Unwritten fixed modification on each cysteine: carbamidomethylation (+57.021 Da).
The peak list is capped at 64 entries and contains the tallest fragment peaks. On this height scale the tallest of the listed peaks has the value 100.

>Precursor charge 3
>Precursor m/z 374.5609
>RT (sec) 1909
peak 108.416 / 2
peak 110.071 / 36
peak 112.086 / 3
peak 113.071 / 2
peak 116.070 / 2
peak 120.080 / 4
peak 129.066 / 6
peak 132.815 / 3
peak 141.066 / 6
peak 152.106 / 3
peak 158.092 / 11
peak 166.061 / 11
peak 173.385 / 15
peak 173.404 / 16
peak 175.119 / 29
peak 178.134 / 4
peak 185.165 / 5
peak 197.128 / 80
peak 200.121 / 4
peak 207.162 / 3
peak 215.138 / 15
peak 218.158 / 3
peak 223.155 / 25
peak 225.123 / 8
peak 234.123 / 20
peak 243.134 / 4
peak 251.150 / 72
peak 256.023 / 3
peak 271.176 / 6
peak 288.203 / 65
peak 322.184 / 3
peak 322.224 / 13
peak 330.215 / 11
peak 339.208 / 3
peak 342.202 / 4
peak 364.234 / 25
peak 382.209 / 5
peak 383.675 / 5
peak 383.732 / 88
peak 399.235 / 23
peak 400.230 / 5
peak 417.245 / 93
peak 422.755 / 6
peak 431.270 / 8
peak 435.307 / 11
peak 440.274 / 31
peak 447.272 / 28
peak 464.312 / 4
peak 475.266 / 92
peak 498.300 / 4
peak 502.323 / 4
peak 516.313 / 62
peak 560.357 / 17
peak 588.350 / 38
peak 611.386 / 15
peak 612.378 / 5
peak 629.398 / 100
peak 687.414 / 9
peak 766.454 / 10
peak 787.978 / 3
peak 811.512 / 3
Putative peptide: ELLHLVELR 99%
Monoisotopic mass: 1120.6604 Da; Error: +0.4 ppm; Matched intensity: 74%; Protein match: Thymidylate synthase ThyX (thyX, A0A0D8FYU4); Location: 466-474; Neutral mass: 1120.661 Da; Order not fixed by the main ion series: E1-L2
Labelled peaks: [(175.119, "y_1"), (288.203, "y_2"), (417.245, "y_3"), (516.313, "y_4"), (629.398, "y_5"), (766.454, "y_6"), (383.732, "y_6²⁺"), (440.274, "y_7²⁺"), (243.134, "b_2"), (158.092, "y_1-NH3"), (271.176, "y_2-NH3"), (399.235, "y_3-H2O"), (200.121, "y_3-H2O²⁺"), (498.300, "y_4-H2O"), (611.386, "y_5-H2O"), (431.270, "y_7-H2O²⁺"), (225.123, "b_2-H2O"), (475.266, "b_4-H2O"), (588.350, "b_5-H2O"), (687.414, "b_6-H2O"), (215.138, "a_2"), (223.155, "internal LH-CO"), (251.150, "internal LH"), (342.202, "internal LVE"), (364.234, "internal LLH"), (110.071, "Imm-H"), (112.086, "Imm-R-NH3")]

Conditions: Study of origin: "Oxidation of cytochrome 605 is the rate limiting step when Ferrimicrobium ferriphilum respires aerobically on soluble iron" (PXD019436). The sample analysed here came from Ferrimicrobium acidiphilum DSM 19497. Sample details: run type: fraction series; strain: DSM 19497; material: cells; fraction: basic reverse phase fraction 11. Enzyme used for proteolysis: trypsin. Acquired on Orbitrap Fusion with HCD.